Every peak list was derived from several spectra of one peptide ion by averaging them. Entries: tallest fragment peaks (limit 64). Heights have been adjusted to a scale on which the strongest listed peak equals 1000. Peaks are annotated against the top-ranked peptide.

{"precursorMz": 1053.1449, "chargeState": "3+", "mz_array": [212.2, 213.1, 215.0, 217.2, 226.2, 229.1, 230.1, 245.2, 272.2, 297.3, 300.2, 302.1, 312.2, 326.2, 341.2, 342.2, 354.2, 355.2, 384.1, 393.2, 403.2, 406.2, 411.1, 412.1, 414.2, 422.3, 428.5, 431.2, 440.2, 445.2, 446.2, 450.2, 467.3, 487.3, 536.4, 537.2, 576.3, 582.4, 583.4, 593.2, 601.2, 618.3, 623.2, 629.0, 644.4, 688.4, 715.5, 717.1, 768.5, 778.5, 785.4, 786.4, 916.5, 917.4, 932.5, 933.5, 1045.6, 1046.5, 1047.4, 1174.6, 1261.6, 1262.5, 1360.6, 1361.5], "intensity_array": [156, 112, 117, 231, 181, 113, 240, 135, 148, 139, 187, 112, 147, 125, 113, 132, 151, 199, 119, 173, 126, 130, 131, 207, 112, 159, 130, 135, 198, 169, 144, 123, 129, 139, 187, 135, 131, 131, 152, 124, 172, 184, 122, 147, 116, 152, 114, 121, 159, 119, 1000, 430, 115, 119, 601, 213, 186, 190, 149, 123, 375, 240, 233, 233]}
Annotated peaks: 445.2 is y4, 688.4 is y6, 785.4 is y7, 393.2 is y7 2+, 932.5 is y8, 1045.6 is y9, 1174.6 is y10, 1261.6 is y11, 1360.6 is y12, 245.2 is b2, 302.1 is b3, 431.2 is b4-H2O, 217.2 is a2, 786.4 is y7 M+1, 933.5 is y8 M+1, 1262.5 is y11 M+1, 1361.5 is y12 M+1
Peptide call: MIGFC(cam)SSQGVTNDDGDIVSELFPNEAQAR
ID confidence: 0.90
Modifications: carbamidomethylation on C5
Chemical formula: C132H205N37O49S2
Calculated mass: 3156.4128 Da
Matched intensity: 41%
Bond coverage: 10 of 28
Protein's organism: Escherichia coli
Order not shown by the fragments: M1-I2, F4-I17, N24-E25, A26-R29

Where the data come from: The biological source of the sample is Escherichia coli. Fragmentation by HCD. Fragment masses are of low resolution, good to about 0.5 m/z.